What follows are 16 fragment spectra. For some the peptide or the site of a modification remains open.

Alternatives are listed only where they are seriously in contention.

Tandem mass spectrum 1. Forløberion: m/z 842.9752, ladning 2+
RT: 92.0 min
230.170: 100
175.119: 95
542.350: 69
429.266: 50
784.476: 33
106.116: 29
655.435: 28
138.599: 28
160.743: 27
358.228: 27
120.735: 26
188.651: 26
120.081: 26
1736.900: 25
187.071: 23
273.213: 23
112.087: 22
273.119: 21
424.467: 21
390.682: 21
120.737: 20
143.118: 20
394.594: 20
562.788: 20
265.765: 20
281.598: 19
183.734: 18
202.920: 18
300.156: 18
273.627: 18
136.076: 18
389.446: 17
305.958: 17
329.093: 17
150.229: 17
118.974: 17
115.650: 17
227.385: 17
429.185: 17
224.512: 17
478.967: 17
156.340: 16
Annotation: y1 = 175.119; b2 = 358.228; b3 = 429.266; b4 = 542.350; b5 = 655.435; b6 = 784.476; y2-NH3 = 273.119; a1 = 273.213; internal EGL = 300.156; imm. R-NH3 = 112.087; tag ion = 230.170
Best hit: (tmt)-AGALLEQAEGLIDR (prob. 90%)
Mass error: +0.0 ppm
Bonds covered: 6 of 13
Cleavage: one end was not made by the enzyme

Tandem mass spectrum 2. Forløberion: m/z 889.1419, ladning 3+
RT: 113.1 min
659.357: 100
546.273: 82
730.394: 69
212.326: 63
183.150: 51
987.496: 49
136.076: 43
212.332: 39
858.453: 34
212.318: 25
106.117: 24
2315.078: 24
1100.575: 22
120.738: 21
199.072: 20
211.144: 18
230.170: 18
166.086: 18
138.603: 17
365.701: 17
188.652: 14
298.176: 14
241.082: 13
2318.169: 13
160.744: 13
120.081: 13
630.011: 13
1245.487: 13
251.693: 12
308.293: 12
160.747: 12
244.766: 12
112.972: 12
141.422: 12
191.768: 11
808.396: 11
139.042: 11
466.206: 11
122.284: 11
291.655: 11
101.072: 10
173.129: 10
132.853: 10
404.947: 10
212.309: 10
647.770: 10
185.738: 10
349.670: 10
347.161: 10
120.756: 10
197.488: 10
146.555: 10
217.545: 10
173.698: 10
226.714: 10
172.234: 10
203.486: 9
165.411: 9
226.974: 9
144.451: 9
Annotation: y1 = 166.086; b4 = 546.273; b5 = 659.357; b6 = 730.394; b7 = 858.453; b8 = 987.496; b9 = 1100.575; y7-H2O = 808.396; internal SPL = 298.176; imm. Q = 101.072; imm. F = 120.081; imm. Y = 136.076; tag ion = 230.170
Best hit: (tmt)-GGSDLAQELILSLQNAYESPLAF (prob. 90%)
Mass error: +7.1 ppm
Bonds covered: 7 of 22
Cleavage: one end was not made by the enzyme

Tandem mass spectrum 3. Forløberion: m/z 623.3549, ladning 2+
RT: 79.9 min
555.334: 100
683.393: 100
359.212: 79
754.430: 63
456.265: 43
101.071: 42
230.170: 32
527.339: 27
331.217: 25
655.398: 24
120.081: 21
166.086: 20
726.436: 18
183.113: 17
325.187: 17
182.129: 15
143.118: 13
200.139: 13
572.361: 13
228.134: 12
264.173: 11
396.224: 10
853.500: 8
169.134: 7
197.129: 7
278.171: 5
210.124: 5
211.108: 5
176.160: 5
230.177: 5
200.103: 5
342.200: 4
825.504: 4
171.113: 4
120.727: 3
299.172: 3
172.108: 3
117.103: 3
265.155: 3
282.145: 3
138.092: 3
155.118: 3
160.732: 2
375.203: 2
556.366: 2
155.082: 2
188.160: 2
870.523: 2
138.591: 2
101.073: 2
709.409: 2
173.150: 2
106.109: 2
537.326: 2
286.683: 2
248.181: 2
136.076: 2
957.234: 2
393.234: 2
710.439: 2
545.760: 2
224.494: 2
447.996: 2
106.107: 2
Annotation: y1 = 166.086; y2 = 265.155; b1 = 359.212; b2 = 456.265; b3 = 555.334; b4 = 683.393; b5 = 754.430; b6 = 853.500; y3-H2O = 375.203; b3-H2O = 537.326; a1 = 331.217; a3 = 527.339; a4 = 655.398; a5 = 726.436; a6 = 825.504; internal AV-CO = 143.118; internal PV-CO = 169.134; internal AV = 171.113; internal QA-CO = 172.108; internal PV = 197.129; internal QA = 200.103; internal VQ-CO = 200.139; internal VQ = 228.134; internal VQA = 299.172; internal PVQ = 325.187; internal PVQA = 396.224; imm. Q = 101.071; imm. F = 120.081; tag ion = 230.170
Best hit: (tmt)-EPVQAVQVF (prob. 99%)
Mass error: -1.2 ppm
Bonds covered: 8 of 8
Cleavage: one end was not made by the enzyme

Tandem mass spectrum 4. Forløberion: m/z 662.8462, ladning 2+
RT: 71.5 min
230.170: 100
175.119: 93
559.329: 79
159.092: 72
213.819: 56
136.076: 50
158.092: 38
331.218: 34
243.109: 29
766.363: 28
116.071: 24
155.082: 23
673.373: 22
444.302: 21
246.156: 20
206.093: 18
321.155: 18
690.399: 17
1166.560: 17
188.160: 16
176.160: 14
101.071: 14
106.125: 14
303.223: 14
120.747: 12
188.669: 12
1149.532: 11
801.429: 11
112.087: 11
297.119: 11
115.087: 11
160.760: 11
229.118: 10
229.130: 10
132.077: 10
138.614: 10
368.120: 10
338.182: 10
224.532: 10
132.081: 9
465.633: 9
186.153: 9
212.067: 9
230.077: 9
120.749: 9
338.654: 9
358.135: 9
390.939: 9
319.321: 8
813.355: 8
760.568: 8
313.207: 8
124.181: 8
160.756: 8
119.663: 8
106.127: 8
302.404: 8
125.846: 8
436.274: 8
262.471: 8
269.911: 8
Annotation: y1 = 175.119; y2 = 338.182; y5 = 766.363; b1 = 331.218; b2 = 444.302; b3 = 559.329; b4 = 673.373; b5 = 801.429; y1-NH3 = 158.092; y2-NH3 = 321.155; a1 = 303.223; internal LD = 229.118; internal DN = 230.077; internal NQ = 243.109; internal DNQ = 358.135; imm. Q = 101.071; imm. R-NH3 = 112.087; imm. Y = 136.076; imm. W = 159.092; tag ion = 230.170
Best hit: (tmt)-TLDNQWYR (prob. 99%)
Mass error: +0.3 ppm
Bonds covered: 7 of 7
Cleavage: one end was not made by the enzyme

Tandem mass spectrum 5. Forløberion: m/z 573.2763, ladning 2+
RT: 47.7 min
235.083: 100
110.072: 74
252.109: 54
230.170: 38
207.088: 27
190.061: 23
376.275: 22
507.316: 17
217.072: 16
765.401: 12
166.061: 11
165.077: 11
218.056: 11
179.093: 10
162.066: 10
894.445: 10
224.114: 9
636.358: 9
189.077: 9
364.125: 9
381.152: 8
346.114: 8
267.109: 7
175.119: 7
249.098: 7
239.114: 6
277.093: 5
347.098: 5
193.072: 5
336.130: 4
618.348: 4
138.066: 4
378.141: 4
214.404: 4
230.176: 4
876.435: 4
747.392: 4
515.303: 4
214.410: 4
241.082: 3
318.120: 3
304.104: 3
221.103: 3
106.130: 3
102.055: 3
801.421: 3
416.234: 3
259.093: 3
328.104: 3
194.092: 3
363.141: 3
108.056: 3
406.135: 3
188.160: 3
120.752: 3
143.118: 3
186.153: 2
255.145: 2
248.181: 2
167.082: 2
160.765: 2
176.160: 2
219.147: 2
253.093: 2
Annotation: y1 = 376.275; y2 = 507.316; y3 = 636.358; y4 = 765.401; y5 = 894.445; b2 = 252.109; b3 = 381.152; y3-H2O = 618.348; y4-H2O = 747.392; y5-H2O = 876.435; b2-NH3 = 235.083; b3-H2O = 363.141; b3-NH3 = 364.125; a2 = 224.114; internal HE-CO = 239.114; internal EE-H2O = 241.082; internal HE-H2O = 249.098; internal EE = 259.093; internal HE = 267.109; imm. E = 102.055; imm. H = 110.072; tag ion = 230.170
Best hit: NHEEEMK(tmt) (prob. 99%)
Mass error: -0.5 ppm
Bonds covered: 5 of 6

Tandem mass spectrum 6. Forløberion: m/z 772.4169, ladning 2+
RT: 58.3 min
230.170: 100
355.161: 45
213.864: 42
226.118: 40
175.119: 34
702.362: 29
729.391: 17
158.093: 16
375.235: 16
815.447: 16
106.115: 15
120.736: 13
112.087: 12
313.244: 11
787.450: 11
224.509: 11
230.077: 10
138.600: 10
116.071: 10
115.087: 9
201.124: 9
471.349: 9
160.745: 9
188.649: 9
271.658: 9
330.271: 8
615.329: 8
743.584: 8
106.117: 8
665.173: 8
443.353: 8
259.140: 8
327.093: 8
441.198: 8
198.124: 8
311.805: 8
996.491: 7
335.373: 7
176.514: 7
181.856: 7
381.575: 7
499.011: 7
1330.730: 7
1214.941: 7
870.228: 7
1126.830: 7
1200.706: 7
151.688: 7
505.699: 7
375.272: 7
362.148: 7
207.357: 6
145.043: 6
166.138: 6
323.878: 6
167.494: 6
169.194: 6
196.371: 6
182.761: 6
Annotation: y1 = 175.119; y3 = 375.235; y6 = 729.391; b2 = 230.077; b4 = 702.362; b5 = 815.447; y1-NH3 = 158.093; y2-NH3 = 259.140; b3-H2O = 327.093; a5 = 787.450; internal PQE = 355.161; imm. R-NH3 = 112.087; tag ion = 230.170
Best hit: DNDK(tmt)LPQEVTR (prob. 99%)
Mass error: -0.8 ppm
Bonds covered: 5 of 10

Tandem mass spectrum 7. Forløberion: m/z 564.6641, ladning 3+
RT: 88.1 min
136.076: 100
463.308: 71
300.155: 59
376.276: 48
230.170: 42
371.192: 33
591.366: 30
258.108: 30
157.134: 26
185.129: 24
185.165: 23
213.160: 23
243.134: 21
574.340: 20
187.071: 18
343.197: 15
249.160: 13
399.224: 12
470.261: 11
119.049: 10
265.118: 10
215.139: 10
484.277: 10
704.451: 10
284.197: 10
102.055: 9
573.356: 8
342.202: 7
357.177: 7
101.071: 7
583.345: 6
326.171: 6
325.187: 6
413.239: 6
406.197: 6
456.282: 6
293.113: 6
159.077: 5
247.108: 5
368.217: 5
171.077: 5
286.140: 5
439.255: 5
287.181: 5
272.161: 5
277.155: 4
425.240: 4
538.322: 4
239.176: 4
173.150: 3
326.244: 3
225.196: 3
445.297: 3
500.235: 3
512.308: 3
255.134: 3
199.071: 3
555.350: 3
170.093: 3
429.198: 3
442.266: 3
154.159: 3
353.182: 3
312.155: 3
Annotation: y1 = 376.276; y2 = 463.308; y3 = 591.366; y4 = 704.451; b2 = 185.129; b3 = 300.155; b4 = 371.192; b5 = 484.277; b6 = 583.345; y2-H2O = 445.297; y3-H2O = 573.356; y3-NH3 = 574.340; y3-H2O(2+) = 287.181; b4-H2O = 353.182; a2 = 157.134; a3 = 272.161; a4 = 343.197; a5 = 456.282; a6 = 555.350; internal AD-CO = 159.077; internal IV-CO = 185.165; internal AD = 187.071; internal IV = 213.160; internal LE-CO = 215.139; internal LE = 243.134; internal YL-CO = 249.160; internal ADA = 258.108; internal EY-CO = 265.118; internal YL = 277.155; internal AIV = 284.197; internal EY = 293.113; internal IVL = 326.244; internal VLE = 342.202; internal DAIV = 399.224; internal LEY = 406.197; imm. Q = 101.071; imm. E = 102.055; imm. Y = 136.076; tag ion = 230.170
Best hit: IADAIVLEYLQSK(tmt) (prob. 99%)
Mass error: -0.2 ppm
Bonds covered: 9 of 12

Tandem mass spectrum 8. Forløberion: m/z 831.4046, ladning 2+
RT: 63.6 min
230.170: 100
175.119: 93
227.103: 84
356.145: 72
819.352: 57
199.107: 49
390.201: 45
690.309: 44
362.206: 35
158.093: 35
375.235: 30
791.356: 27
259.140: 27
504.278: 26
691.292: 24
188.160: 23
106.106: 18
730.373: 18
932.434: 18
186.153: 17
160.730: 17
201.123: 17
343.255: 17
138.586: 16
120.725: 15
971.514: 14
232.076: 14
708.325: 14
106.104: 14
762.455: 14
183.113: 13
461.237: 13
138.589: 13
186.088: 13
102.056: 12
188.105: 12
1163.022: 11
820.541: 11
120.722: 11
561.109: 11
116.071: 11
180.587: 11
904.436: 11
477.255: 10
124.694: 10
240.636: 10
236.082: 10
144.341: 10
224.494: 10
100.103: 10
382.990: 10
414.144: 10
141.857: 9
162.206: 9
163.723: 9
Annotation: y1 = 175.119; y3 = 375.235; y4 = 504.278; y6 = 730.373; y8 = 971.514; b1 = 390.201; b2 = 461.237; b4 = 691.292; b5 = 819.352; b6 = 932.434; y1-NH3 = 158.093; y2-NH3 = 259.140; y8-H2O(2+) = 477.255; a1 = 362.206; a5 = 791.356; a6 = 904.436; internal PEE = 356.145; imm. E = 102.056; tag ion = 230.170
Best hit: (tmt)-C(cam)AN(deam)DQLPEEVTR (prob. 55%); (tmt)-C(cam)ANDQ(deam)LPEEVTR (prob. 35%)
The doubt is over which residue is modified.

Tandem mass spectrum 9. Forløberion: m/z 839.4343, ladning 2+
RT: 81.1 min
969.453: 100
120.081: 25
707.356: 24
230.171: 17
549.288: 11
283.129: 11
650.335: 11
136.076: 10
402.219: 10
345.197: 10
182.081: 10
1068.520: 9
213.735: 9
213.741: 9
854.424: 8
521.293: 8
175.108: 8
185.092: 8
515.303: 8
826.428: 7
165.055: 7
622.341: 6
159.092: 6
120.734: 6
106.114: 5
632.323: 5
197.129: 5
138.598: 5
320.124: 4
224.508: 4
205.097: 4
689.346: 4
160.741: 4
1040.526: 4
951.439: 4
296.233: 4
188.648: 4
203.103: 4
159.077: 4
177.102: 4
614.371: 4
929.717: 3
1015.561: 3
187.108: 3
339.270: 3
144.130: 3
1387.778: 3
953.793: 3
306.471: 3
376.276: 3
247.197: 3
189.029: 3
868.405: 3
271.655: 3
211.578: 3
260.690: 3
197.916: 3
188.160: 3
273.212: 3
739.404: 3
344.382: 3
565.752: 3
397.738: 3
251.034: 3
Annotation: y1 = 182.081; y2 = 283.129; b1 = 345.197; b2 = 402.219; b3 = 549.288; b4 = 650.335; b5 = 707.356; b6 = 854.424; b7 = 969.453; b8 = 1068.520; b4-H2O = 632.323; b5-H2O = 689.346; b7-H2O = 951.439; a3 = 521.293; a4 = 622.341; a6 = 826.428; a8 = 1040.526; internal TG = 159.077; internal TT-CO = 175.108; internal GF-CO = 177.102; internal TT-H2O = 185.092; internal TT = 203.103; internal GF = 205.097; internal GFD = 320.124; imm. F = 120.081; imm. Y = 136.076; tag ion = 230.171
Best hit: (tmt)-DGFTGFDVLLTTY (prob. 99%)
Mass error: +2.4 ppm
Bonds covered: 10 of 12
Cleavage: one end was not made by the enzyme

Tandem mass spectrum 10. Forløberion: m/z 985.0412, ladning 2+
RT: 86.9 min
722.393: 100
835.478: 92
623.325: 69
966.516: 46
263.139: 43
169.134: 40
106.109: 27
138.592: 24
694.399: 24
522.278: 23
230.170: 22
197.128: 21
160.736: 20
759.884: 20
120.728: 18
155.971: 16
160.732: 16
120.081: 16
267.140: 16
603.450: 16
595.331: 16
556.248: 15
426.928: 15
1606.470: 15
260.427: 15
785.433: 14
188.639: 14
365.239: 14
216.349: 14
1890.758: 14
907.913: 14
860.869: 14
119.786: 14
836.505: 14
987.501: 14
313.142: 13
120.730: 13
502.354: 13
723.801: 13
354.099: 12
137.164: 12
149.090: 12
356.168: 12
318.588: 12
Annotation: y2 = 263.139; b2 = 522.278; b3 = 623.325; b4 = 722.393; b5 = 835.478; b6 = 966.516; a1 = 365.239; a3 = 595.331; a4 = 694.399; internal PV-CO = 169.134; internal PV = 197.128; imm. F = 120.081; tag ion = 230.170
Best hit: (tmt)-YETVIMPVFGIQVPF (prob. 75%)

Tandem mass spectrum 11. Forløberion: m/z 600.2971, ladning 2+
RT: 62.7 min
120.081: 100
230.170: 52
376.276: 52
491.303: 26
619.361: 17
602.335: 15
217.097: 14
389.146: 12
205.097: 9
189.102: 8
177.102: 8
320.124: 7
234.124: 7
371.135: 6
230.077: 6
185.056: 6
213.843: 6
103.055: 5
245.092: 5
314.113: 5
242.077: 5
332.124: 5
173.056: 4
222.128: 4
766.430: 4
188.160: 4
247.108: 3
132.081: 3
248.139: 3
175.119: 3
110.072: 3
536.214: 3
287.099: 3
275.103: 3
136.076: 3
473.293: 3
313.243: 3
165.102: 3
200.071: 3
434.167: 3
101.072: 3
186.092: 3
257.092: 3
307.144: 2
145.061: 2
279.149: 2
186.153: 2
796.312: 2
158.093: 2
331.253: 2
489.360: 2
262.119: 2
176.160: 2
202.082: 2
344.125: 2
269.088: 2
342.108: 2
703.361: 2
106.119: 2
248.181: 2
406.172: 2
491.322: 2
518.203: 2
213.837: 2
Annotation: y1 = 376.276; y2 = 491.303; y3 = 619.361; y4 = 766.430; b2 = 205.097; b3 = 320.124; b4 = 434.167; y2-H2O = 473.293; y3-NH3 = 602.335; a2 = 177.102; a4 = 406.172; internal GD-CO = 145.061; internal GD = 173.056; internal DN-CO = 202.082; internal DN = 230.077; internal NF-CO = 234.124; internal NF = 262.119; internal GDN = 287.099; imm. Q = 101.072; imm. F = 120.081; tag ion = 230.170
Best hit: FGDNFQDK(tmt) (prob. 99%)
Mass error: -2.1 ppm
Bonds covered: 6 of 7

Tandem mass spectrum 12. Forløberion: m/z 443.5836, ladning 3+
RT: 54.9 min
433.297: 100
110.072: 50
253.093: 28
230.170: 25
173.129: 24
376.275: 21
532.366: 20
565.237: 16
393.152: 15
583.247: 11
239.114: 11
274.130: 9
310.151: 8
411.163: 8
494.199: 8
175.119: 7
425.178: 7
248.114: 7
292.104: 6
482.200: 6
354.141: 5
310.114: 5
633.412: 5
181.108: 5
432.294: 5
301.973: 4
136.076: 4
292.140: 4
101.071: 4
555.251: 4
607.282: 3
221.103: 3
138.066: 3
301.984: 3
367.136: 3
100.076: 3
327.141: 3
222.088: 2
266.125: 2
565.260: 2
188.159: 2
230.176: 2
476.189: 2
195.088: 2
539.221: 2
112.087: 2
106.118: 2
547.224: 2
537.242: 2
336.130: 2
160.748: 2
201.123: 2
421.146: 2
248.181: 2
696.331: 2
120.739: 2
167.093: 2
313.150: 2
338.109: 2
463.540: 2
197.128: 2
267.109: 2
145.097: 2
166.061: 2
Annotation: y1 = 376.275; y2 = 433.297; y3 = 532.366; y4 = 633.412; b3 = 310.151; b4 = 425.178; b5 = 482.200; b6 = 583.247; b7 = 696.331; b3-H2O = 292.140; b6-H2O = 565.237; a2 = 145.097; a6 = 555.251; internal TV-CO = 173.129; internal TV = 201.123; internal TH-H2O = 221.103; internal TH = 239.114; internal HD = 253.093; internal HDG = 310.114; internal THD-H2O = 336.130; internal THD = 354.141; internal THDG = 411.163; imm. H = 110.072; tag ion = 230.170
Best hit: ATHDGTITVGK(tmt) (prob. 99%)
Mass error: -0.7 ppm
Bonds covered: 8 of 10

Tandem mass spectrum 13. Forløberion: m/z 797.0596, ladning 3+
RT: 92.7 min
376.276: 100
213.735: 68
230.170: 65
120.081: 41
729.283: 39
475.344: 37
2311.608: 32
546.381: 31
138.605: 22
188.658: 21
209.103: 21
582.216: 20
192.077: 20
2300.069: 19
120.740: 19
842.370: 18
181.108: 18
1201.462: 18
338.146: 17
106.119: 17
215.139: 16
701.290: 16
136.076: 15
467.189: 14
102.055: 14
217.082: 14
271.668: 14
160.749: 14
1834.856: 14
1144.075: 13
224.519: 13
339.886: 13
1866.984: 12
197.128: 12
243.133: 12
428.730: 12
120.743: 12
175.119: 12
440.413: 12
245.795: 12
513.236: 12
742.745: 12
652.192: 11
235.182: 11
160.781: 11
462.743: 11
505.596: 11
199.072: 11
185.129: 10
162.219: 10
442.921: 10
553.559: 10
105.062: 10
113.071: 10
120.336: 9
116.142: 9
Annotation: y1 = 376.276; y2 = 475.344; y3 = 546.381; b2 = 209.103; b3 = 338.146; b4 = 467.189; b5 = 582.216; b6 = 729.283; b7 = 842.370; b10 = 1201.462; a2 = 181.108; a6 = 701.290; imm. E = 102.055; imm. F = 120.081; tag ion = 230.170
Best hit: AHEEDFLEDDIAELSEAVK(tmt) (prob. 99%)
Mass error: +1.4 ppm
Bonds covered: 10 of 18

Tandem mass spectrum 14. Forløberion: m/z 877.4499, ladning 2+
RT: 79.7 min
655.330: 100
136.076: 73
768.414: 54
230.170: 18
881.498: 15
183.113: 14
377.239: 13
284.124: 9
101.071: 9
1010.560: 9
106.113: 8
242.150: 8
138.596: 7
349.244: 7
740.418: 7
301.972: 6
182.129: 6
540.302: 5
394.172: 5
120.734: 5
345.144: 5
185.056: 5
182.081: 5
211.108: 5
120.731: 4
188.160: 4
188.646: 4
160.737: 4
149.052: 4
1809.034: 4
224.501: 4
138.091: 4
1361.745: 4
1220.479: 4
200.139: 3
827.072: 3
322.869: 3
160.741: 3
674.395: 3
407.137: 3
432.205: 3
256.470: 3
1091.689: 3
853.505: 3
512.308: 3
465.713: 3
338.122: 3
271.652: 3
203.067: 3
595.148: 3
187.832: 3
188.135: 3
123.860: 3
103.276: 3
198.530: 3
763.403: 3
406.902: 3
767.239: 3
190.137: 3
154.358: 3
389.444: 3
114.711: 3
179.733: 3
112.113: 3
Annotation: y1 = 182.081; y2 = 345.144; b1 = 377.239; b2 = 540.302; b3 = 655.330; b4 = 768.414; b5 = 881.498; a1 = 349.244; a2 = 512.308; a4 = 740.418; a5 = 853.505; internal DS-H2O = 185.056; internal DS = 203.067; internal IQ = 242.150; imm. Q = 101.071; imm. Y = 136.076; tag ion = 230.170
Best hit: (tmt)-FYDLIQVDSVYY (prob. 99%)
Mass error: +2.2 ppm
Bonds covered: 7 of 11
Cleavage: one end was not made by the enzyme

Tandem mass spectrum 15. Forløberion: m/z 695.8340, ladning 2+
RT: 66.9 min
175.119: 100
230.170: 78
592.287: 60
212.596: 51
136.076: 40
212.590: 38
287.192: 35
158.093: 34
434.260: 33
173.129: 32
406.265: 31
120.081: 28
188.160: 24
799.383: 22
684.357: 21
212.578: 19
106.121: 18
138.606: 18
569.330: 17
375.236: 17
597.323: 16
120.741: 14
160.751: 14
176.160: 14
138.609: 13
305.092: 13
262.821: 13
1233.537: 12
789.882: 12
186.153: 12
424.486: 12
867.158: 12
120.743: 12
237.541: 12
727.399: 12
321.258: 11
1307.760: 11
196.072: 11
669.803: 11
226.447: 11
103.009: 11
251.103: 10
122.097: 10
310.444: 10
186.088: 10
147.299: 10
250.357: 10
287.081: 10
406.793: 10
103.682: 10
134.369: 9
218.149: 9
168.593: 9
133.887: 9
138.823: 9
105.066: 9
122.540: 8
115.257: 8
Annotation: y1 = 175.119; y3 = 375.236; y5 = 592.287; b1 = 287.192; b2 = 434.260; b3 = 597.323; b4 = 684.357; b5 = 799.383; y1-NH3 = 158.093; a2 = 406.265; a3 = 569.330; internal YS = 251.103; internal GC(cam)S-H2O = 287.081; internal GC(cam)S = 305.092; imm. F = 120.081; imm. Y = 136.076; tag ion = 230.170
Best hit: (tmt)-GFYSDGC(cam)SIR (prob. 99%)
Mass error: -1.1 ppm
Bonds covered: 7 of 9
Cleavage: one end was not made by the enzyme

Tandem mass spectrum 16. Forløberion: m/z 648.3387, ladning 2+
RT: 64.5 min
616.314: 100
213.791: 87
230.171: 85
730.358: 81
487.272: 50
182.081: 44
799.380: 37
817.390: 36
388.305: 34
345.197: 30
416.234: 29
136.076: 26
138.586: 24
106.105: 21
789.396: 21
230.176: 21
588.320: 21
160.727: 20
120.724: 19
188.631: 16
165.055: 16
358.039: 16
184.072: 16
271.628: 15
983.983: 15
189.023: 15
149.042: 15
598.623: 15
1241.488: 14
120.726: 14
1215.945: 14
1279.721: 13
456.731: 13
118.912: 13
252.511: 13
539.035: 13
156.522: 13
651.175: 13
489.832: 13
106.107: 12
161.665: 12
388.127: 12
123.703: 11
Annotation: y1 = 182.081; b1 = 345.197; b2 = 416.234; b3 = 487.272; b4 = 616.314; b5 = 730.358; b6 = 817.390; b6-H2O = 799.380; a4 = 588.320; a6 = 789.396; imm. Y = 136.076; tag ion = 230.171
Best hit: (tmt)-DAAENSLIAY (prob. 99%)
Mass error: +1.6 ppm
Bonds covered: 7 of 9
Cleavage: one end was not made by the enzyme

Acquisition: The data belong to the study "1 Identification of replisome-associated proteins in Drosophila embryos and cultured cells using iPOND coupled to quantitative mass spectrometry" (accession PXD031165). Sample origin: Drosophila melanogaster. iPOND (isolation of proteins on nascent DNA) coupled to TMT quantitative proteomics was used to identify replication fork-associated proteins in post-MZT Drosophila embryos and cultured S2 cells. EdU pulse-labelled samples were compared with thymidine chase controls across biological replicates multiplexed in one TMT experiment per system. Recorded for this sample: material: whole embryos; time: 3-5 h after egg laying (post-MZT); extract: iPOND streptavidin pull-down of EdU-labelled nascent chromatin; multiplexed conditions: EdU pulse and thymidine chase replicates. Digested with trypsin. Fragment ions were generated by HCD.